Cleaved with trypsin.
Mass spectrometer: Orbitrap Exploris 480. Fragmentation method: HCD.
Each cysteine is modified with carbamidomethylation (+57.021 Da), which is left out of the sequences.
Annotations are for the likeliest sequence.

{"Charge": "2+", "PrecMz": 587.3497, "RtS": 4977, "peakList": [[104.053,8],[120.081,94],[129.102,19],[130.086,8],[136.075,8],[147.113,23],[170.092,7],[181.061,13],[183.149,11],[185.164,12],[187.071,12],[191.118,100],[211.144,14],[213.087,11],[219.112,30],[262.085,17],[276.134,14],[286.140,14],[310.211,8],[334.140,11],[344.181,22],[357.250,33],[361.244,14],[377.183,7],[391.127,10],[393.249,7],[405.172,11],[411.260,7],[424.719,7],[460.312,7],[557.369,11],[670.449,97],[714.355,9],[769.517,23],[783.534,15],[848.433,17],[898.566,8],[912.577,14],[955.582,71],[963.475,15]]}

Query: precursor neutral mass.
Evaluating 2 × (m/z − 1.00728) gives 1172.685 Da.

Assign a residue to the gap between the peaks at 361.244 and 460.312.
The gap is 99.068, which matches valine (V), residue mass 99.068.

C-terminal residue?
K (lysine).

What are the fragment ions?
{"120.081": "imm. F", "129.102": "y1-H2O", "130.086": "y1-NH3", "147.113": "y1", "183.149": "int PL-CO", "187.071": "int GE", "191.118": "a2", "211.144": "int PL", "219.112": "b2", "276.134": "b3", "286.140": "int GEV", "310.211": "int VPL", "334.140": "int FGE", "361.244": "y3", "377.183": "a4", "405.172": "b4", "411.260": "int PLVT", "460.312": "y4", "670.449": "y6", "769.517": "y7", "898.566": "y8", "955.582": "y9"}

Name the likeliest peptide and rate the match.
AFGEVPLVTIK
Conf.: almost certain

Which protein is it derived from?
RagB/SusD family nutrient uptake outer membrane protein (DWX27_19865, A0AAQ0LJS6, Bacteroides intestinalis), residues 158 to 168; number of other genes with the same peptide: 4.